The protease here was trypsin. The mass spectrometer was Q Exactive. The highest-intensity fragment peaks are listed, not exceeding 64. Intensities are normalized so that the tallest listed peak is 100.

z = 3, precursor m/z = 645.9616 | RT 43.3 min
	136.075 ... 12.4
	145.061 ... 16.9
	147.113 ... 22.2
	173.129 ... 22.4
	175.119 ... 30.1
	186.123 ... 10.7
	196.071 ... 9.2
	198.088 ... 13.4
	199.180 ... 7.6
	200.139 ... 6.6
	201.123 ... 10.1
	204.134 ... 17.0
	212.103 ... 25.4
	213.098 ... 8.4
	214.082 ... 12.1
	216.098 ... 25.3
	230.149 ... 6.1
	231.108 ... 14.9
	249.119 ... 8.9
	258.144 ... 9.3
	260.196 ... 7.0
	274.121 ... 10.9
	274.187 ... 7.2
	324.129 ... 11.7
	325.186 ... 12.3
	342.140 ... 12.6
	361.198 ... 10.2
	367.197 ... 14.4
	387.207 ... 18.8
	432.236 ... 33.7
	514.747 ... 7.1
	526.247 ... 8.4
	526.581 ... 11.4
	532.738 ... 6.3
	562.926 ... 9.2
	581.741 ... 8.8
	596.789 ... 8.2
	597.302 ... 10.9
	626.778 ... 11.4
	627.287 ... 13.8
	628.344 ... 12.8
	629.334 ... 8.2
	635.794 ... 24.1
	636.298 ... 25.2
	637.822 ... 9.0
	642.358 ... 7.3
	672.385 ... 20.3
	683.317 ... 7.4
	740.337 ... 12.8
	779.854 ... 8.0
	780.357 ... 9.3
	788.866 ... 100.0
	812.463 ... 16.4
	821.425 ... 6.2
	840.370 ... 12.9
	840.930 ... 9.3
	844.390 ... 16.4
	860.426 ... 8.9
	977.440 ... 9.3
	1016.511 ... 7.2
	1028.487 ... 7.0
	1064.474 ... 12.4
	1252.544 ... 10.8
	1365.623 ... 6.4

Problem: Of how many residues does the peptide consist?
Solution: 18 residues.

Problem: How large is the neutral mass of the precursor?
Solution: Mass (neutral) 1934.863 Da, computed as (m/z − 1.00728) × 3.

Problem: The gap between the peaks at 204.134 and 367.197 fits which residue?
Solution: The distance between the peaks is 163.063, which fits the residue mass of tyrosine (Y), 163.063.

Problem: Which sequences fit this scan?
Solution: GSSQPNLSTSHSEQEYGK (confident)

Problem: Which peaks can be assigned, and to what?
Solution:
mz,ion
147.113,y1
204.134,y2
367.197,y3
840.370,y7
977.440,y8
1064.474,y9
532.738,y9++
1252.544,y11
626.778,y11++
1365.623,y12
683.317,y12++
740.337,y13++
788.866,y14++
145.061,b2
186.123,y2-H2O
779.854,y14-H2O++
780.357,y14-NH3++
844.390,y15-NH3++
214.082,b3-H2O
342.140,b4-H2O
325.186,internal PNL
136.075,immonium Y

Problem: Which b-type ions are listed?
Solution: b2.